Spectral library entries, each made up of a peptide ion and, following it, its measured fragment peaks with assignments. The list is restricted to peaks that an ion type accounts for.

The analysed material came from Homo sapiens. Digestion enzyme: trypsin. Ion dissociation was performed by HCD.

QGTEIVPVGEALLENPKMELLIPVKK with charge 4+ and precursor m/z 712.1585
129.102=22 (y1-H2O)
169.134=44 (VP-CO internal)
187.072=10 (GE internal)
197.129=42 (VP internal)
254.150=8 (PVG internal)
258.109=10 (GEA internal)
270.109=7 (b3-NH3)
275.207=7 (y2)
325.225=20 (PVK internal)
383.191=35 (PVGE internal)
398.166=8 (b4-H2O)
399.155=22 (b4-NH3)
416.178=10 (b4)
471.328=100 (y4)
501.266=7 (a5)
511.252=25 (b5-H2O)
512.240=21 (b5-NH3)
529.262=44 (b5)
584.411=7 (y5)
600.338=7 (a6)
610.323=51 (b6-H2O)
628.331=73 (b6)
705.436=7 (y12^2+)
740.103=76 (y20^3+)
769.949=20 (y13^2+)
826.492=44 (y14^2+)
883.041=28 (y15^2+)
918.553=49 (y16^2+)
1011.588=98 (y18^2+)
1061.134=27 (y19^2+)
1081.549=7 (b11)
1109.649=42 (y20^2+)
1295.811=7 (y11)
Certainty: secure

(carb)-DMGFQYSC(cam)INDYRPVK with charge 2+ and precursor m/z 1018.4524
120.081=21 (Imm-F)
129.103=4 (y1-H2O)
147.113=6 (y1)
159.040=3 (b1)
177.102=10 (GF-CO internal)
189.070=5 (MG internal)
205.097=6 (GF internal)
262.086=4 (a2)
264.135=6 (QY-CO internal)
272.071=5 (b2-H2O)
276.134=15 (FQ internal)
290.081=28 (b2)
292.131=4 (QY internal)
329.091=8 (b3-H2O)
333.156=14 (GFQ internal)
336.137=5 (MGF internal)
343.234=13 (y3)
347.102=100 (b3)
361.152=3 (SC(cam)I internal)
379.163=4 (QYS internal)
464.197=11 (MGFQ internal)
466.175=6 (a4)
476.162=3 (b4-H2O)
494.170=20 (b4)
499.335=11 (y4)
622.234=4 (b5)
645.377=3 (y5-NH3)
662.399=57 (y5)
707.849=4 (y11^2+)
763.360=7 (y12-NH3^2+)
777.424=8 (y6)
874.447=5 (y7-NH3)
891.469=30 (y7)
1004.552=15 (y8)
1164.584=23 (y9)
1251.615=63 (y10)
1396.665=7 (y11-H2O)
1397.661=8 (y11-NH3)
1414.679=63 (y11)
1525.713=12 (y12-NH3)
1542.736=28 (y12)
Certainty: secure

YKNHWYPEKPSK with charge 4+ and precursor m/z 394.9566
110.073=11 (Imm-H)
129.104=100 (y1-H2O)
130.088=14 (y1-NH3)
136.077=68 (Imm-Y)
147.114=23 (y1)
157.098=5 (y3-H2O^2+)
159.093=29 (Imm-W)
166.104=10 (y3^2+)
185.094=9 (PS internal)
199.109=9 (PE-CO internal)
216.136=11 (y2-H2O)
227.105=17 (PE internal)
234.147=30 (y2)
240.136=13 (EK-H2O internal)
252.111=9 (NH internal)
258.145=4 (EK internal)
313.189=13 (y3-H2O)
331.200=52 (y3)
334.193=5 (y6-H2O^2+)
337.190=5 (PEK-H2O internal)
343.200=4 (y6^2+)
355.200=7 (PEK internal)
380.207=4 (KNH internal)
438.192=7 (NHW internal)
441.285=4 (y4-H2O)
459.296=9 (y4)
515.281=2 (a4)
526.244=4 (b4-NH3)
543.273=5 (b4)
588.341=5 (y5)
601.258=4 (NHWY internal)
685.397=20 (y6)
712.330=4 (b5-NH3)
729.355=6 (b5)
892.418=5 (b6)
Certainty: secure